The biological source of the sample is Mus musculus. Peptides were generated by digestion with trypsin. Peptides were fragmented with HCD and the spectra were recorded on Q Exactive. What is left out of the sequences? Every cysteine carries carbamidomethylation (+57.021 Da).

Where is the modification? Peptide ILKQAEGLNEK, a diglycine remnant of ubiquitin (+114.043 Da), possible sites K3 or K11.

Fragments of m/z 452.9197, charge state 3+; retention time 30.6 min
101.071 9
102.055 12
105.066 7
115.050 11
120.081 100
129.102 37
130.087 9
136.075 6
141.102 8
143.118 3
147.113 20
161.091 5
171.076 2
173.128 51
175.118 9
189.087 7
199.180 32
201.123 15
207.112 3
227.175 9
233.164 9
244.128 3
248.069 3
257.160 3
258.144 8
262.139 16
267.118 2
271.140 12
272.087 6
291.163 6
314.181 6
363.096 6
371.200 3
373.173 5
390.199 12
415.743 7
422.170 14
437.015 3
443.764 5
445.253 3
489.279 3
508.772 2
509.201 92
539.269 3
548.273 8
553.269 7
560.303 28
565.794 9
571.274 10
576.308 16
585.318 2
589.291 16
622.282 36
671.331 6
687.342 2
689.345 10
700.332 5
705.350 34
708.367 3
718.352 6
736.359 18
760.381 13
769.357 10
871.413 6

The modification resides on K3; written in full, ILK(gg)QAEGLNEK. A fit to y(1) at 147.113, y(5) at 560.303 and y(7) at 760.381 is obtained with K3 and not with K11.

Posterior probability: 99%
Peak labels: y(1) = 147.11, y(3) = 390.20, y(5) = 560.30, y(6) = 689.35, y(7) = 760.38, y(9) 2+ = 565.79, b(2) = 227.18, y(1)-H2O = 129.10, y(1)-NH3 = 130.09, y(2)-H2O = 258.14, y(3)-NH3 = 373.17, y(6)-H2O = 671.33, y(8)-NH3 = 871.41, a(2) = 199.18, imm Q = 101.07, imm E = 102.06